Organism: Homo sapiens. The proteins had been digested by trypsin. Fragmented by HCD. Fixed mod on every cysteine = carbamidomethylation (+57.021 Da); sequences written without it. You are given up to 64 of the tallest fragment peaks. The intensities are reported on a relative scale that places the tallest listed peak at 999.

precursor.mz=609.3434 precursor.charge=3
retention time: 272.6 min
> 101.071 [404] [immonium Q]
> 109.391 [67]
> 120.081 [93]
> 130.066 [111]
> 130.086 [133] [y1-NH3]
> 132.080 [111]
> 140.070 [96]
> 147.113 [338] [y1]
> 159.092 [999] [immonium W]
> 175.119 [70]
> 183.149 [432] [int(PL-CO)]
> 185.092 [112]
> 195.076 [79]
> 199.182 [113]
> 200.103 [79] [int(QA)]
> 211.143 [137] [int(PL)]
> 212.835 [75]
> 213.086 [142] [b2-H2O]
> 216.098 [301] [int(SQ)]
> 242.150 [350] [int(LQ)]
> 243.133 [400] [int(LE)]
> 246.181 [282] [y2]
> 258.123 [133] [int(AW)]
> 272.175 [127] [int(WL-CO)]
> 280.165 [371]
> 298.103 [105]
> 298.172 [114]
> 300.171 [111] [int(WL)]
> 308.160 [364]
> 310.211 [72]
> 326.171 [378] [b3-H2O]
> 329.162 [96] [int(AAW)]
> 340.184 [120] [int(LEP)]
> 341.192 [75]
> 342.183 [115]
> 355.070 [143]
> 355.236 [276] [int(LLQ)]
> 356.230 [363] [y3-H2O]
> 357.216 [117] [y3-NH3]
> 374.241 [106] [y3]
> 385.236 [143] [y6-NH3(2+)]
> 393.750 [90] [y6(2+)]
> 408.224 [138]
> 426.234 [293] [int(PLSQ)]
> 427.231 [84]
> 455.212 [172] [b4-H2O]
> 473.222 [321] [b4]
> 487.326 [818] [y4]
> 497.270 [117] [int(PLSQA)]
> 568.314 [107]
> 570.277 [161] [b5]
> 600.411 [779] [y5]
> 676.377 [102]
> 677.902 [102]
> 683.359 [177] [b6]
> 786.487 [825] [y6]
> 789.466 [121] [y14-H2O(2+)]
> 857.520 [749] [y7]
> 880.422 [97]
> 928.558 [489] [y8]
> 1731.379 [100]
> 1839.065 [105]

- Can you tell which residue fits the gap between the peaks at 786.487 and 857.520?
  Taking the difference yields 71.033, in agreement with alanine (A), residue mass 71.037.

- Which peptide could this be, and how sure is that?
  1. ETLEPLSQAAWLLQVK, 99%

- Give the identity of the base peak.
  It is immonium W at m/z 159.092: the immonium ion of tryptophan.

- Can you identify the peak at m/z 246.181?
  Peak at m/z 246.181, assigned y2: the last 2 residues (VK), charge 1+.